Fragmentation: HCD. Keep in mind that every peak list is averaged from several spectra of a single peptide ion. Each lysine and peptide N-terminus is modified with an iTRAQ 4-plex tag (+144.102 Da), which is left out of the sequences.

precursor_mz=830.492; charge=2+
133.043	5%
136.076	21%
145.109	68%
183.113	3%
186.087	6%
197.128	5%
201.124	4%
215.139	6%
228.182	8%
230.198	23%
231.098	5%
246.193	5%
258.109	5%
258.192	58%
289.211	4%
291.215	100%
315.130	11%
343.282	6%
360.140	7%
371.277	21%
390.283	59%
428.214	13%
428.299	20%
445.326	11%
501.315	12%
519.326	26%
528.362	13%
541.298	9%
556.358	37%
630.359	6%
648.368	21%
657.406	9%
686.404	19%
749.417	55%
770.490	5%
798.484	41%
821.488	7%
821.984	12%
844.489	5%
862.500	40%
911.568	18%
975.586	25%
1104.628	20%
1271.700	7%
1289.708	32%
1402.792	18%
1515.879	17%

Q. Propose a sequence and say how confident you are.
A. LIGQEIITEEVK 99%

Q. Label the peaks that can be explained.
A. tag ion at 145.11, internal GQ at 186.09, internal IT-H2O at 197.13, internal IT at 215.14, a1 at 230.20, internal TE at 231.10, internal QE at 258.11, b1 at 258.19, y1 at 291.22, internal GQE at 315.13, a2 at 343.28, internal TEE at 360.14, b2 at 371.28, y2 at 390.28, internal IGQE at 428.21, b3 at 428.30, y3-H2O at 501.32, y3 at 519.33, a4 at 528.36, b4 at 556.36, y4-H2O at 630.36, y4 at 648.37, y5 at 749.42, a6 at 770.49, b6 at 798.48, prec-H2O++ at 821.49, prec-NH3++ at 821.98, y6-H2O at 844.49, y6 at 862.50, b7 at 911.57, y7 at 975.59, y8 at 1104.63, y10-H2O at 1271.70, y10 at 1289.71, y11 at 1402.79

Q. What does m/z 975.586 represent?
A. The peak at m/z 975.586 is y7: the last 7 residues (IITEEVK), charge 1+.

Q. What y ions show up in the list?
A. y1, y2, y3, y4, y5, y6, y7, y8, y10 and y11.

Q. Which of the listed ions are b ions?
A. b1, b2, b3, b4, b6 and b7.